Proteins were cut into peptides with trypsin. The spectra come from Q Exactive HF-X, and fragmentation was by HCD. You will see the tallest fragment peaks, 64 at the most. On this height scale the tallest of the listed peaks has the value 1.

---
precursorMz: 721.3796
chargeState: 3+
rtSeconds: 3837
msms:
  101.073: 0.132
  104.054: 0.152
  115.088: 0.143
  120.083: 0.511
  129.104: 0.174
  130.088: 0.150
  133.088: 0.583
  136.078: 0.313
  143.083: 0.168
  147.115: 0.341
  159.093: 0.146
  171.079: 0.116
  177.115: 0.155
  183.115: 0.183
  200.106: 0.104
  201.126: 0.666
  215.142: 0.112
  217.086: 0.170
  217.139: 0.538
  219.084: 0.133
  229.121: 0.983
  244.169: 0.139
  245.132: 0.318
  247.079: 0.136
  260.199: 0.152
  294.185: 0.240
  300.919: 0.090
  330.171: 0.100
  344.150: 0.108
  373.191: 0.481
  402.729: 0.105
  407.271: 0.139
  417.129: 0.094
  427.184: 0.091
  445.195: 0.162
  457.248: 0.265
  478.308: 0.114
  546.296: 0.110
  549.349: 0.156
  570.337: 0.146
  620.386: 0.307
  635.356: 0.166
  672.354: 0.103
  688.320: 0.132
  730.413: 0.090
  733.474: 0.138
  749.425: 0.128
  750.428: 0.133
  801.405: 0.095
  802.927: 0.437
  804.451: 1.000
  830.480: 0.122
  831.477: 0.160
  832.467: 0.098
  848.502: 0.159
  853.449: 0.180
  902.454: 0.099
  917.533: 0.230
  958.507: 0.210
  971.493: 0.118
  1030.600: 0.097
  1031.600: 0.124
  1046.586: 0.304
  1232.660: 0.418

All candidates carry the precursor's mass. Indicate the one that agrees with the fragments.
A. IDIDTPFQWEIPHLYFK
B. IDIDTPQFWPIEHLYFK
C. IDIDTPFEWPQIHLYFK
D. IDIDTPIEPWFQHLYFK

The answer is A, IDIDTPFQWEIPHLYFK.

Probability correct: 99%
Assignments: {"101.073": "imm. Q", "120.083": "imm. F", "129.104": "y1-18", "130.088": "y1-17", "136.078": "imm. Y", "147.115": "y1", "159.093": "imm. W", "201.126": "a2", "217.086": "internal DT", "229.121": "b2", "245.132": "internal PF", "294.185": "y2", "330.171": "internal IDT", "344.150": "internal DID", "373.191": "internal PFQ", "402.729": "y6^2", "445.195": "internal DIDT", "457.248": "y3", "570.337": "y4", "672.354": "y10-17^2", "688.320": "internal PFQWE", "801.405": "internal PFQWEI", "802.927": "y12^2", "804.451": "y6", "853.449": "b14^2", "902.454": "y14-17^2", "917.533": "y7", "958.507": "y15-18^2", "1046.586": "y8", "1232.660": "y9"}